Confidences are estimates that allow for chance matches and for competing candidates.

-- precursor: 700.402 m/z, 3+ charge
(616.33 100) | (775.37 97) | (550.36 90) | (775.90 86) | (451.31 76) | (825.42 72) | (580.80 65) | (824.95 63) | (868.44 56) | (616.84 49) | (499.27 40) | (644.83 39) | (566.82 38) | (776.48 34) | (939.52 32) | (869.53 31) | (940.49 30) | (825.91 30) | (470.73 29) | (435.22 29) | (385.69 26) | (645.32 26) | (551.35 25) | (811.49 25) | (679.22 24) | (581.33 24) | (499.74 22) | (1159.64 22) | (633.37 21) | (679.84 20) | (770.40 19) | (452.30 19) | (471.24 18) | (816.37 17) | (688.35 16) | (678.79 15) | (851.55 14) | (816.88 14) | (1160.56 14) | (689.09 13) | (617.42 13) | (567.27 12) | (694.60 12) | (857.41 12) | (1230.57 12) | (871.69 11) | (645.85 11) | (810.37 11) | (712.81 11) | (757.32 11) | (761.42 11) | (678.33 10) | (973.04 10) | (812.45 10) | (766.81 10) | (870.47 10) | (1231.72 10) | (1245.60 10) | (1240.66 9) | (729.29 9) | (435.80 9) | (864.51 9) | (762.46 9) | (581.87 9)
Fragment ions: y1 451.31, y2 550.36, y4 811.49, y5 868.44, y6 939.52, y8 1159.64, y9 1230.57, b4 633.37, b5 770.40, b5++ 385.69, b7++ 470.73, b8++ 499.27, b10++ 616.84, b11++ 644.83, b13++ 775.37, b14++ 825.42, b6++ or y5++ 435.22, b9++ or y8++ 580.80, b6-H2O or y5-NH3 851.55, precursor-H2O+++ 694.60, y1 13C 452.30, y2 13C 551.35, y4 13C 812.45
Likeliest peptide: [+304.2071]-SLGAHVAGYAGNFVK[+304.2071] (99%)
Monoisotopic mass: 2098.1821 Da | Intensity explained: 51% | Bonds covered: 10 of 14 | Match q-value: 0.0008 | Precursor neutral mass: 2098.184 Da

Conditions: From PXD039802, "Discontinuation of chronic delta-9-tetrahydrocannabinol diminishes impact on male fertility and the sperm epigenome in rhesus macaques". Species sampled: Macaca mulatta. Seminal fluid proteins digested on S-Trap micro with trypsin, labelled with TMTpro 18-plex in two plexes with pooled references; 2D reversed-phase fractionation (20 fractions), 140-min LC, Orbitrap Fusion SPS-MS3. Sample details: run type: fraction series; material: seminal fluid; mixed conditions: pre-THC, moderate THC, heavy THC and post-discontinuation samples plus pooled reference. Digestion of the proteins employed trypsin. The instrument used was Orbitrap Fusion. Low-resolution MS/MS; allow 0.5 m/z on fragment masses.